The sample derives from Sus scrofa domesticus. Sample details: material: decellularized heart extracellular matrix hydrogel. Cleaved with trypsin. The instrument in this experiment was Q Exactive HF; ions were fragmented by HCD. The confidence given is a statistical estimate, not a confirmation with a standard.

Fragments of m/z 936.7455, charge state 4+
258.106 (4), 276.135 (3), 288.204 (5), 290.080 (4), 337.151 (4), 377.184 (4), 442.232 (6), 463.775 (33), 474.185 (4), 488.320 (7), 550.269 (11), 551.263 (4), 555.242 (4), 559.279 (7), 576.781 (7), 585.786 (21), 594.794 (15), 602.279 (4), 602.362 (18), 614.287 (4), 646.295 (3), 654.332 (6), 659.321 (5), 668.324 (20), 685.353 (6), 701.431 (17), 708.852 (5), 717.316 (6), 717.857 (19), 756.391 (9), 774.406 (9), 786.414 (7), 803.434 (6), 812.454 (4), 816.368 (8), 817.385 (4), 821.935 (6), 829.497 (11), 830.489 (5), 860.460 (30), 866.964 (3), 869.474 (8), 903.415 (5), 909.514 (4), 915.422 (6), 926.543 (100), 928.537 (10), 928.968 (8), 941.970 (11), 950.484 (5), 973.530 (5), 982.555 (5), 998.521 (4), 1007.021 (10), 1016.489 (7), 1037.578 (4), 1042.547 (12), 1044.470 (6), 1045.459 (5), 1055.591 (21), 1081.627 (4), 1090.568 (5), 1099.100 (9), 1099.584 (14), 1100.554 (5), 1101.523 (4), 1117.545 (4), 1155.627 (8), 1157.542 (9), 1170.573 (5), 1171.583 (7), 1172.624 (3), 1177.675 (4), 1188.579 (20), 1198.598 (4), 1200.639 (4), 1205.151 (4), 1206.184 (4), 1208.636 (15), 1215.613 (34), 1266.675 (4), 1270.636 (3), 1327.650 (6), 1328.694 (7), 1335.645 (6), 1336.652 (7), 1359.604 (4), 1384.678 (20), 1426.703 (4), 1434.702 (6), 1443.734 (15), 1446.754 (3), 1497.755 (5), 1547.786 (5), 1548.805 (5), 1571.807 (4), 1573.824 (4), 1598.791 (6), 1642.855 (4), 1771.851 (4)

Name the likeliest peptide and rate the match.
NTEEKDVSLTAFVLIALQEAKDIC[Carbamidomethyl]EPQVNSLLR
Estimated confidence: 99%

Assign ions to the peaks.
int(QE) at 258.106 | y2 at 288.204 | int(C[Carbamidomethyl]E) at 290.080 | int(ALQE) at 442.232 | y8++ at 463.775 | b4 at 474.185 | y4 at 488.320 | b10-H2O++ at 550.269 | b10++ at 559.279 | b11-H2O++ at 585.786 | b11++ at 594.794 | b5 at 602.279 | y5 at 602.362 | b12-H2O++ at 659.321 | b12++ at 668.324 | y6 at 701.431 | b13-H2O++ at 708.852 | b6 at 717.316 | b13++ at 717.857 | b14++ at 774.406 | y13++ at 786.414 | y7-NH3 at 812.454 | b7 at 816.368 | y14++ at 821.935 | y7 at 829.497 | b8 at 903.415 | y8-NH3 at 909.514 | y8 at 926.543 | y16-NH3++ at 941.970 | y16++ at 950.484 | y17-NH3++ at 998.521 | y17++ at 1007.021 | b9 at 1016.489 | y9-H2O at 1037.578 | y18++ at 1042.547 | y9 at 1055.591 | y19-NH3++ at 1090.568 | y19++ at 1099.100 | b10 at 1117.545 | y20++ at 1155.627 | b11-H2O at 1170.573 | b11 at 1188.579 | y10-NH3 at 1198.598 | y21++ at 1205.151 | b22++ at 1208.636 | y10 at 1215.613 | y11 at 1328.694 | b12 at 1335.645 | b24-NH3++ at 1336.652 | y12-NH3 at 1426.703 | b13 at 1434.702 | y12 at 1443.734 | b14 at 1547.786 | y13 at 1571.807 | y14 at 1642.855